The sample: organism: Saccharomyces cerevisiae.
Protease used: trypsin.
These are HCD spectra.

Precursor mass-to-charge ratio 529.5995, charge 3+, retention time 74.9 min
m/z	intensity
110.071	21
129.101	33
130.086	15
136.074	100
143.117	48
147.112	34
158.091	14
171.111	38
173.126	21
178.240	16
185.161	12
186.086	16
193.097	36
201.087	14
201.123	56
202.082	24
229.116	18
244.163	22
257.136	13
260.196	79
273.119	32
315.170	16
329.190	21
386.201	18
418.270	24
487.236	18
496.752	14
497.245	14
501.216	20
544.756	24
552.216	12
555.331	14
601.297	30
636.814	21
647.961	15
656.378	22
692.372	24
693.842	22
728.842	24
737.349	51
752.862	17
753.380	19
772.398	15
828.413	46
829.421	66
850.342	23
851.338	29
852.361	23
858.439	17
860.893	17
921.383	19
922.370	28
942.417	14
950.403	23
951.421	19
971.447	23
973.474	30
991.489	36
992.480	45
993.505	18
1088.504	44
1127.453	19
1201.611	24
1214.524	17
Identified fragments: {"110.07": "immonium H", "129.10": "y1-18", "130.09": "y1-17", "147.11": "y1", "173.13": "a2", "201.12": "b2", "260.20": "y2", "273.12": "int(SNA)", "315.17": "b3", "386.20": "b4", "487.24": "y9(2+)", "544.76": "y10(2+)", "601.30": "y11(2+)", "636.81": "y12(2+)", "692.37": "y6", "693.84": "y13(2+)", "728.84": "y14-17(2+)", "737.35": "y14(2+)", "829.42": "y7", "973.47": "y9", "1088.50": "y10"}
Best match: ISNALDGSHSVMDLK
Match probability: 99%
Molecular formula: C66H111N19O24S
Monoisotopic mass: 1585.7770 Da
Mass error: -0.2 ppm
Intensity explained: 40%
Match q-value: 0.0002
Precursor neutral mass: 1585.777 Da